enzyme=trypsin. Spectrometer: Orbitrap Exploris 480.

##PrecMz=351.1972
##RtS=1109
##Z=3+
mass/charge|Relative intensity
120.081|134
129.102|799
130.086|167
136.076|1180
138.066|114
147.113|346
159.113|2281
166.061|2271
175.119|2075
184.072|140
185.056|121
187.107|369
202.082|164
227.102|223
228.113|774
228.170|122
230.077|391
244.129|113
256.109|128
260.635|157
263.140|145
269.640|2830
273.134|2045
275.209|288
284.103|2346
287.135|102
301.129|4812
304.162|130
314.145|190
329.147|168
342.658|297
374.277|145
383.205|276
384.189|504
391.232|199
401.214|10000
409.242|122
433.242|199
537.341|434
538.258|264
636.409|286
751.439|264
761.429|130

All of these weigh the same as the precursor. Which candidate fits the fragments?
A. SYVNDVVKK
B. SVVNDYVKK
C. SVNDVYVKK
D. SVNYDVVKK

SVNDVYVKK, candidate C.

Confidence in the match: 99%
Peak identities:
147.113 y(1)
275.209 y(2)
374.277 y(3)
537.341 y(4)
636.409 y(5)
751.439 y(6)
433.242 y(7)++
187.107 b(2)
129.102 y(1)-H2O
130.086 y(1)-NH3
159.113 a(2)
136.076 immonium Y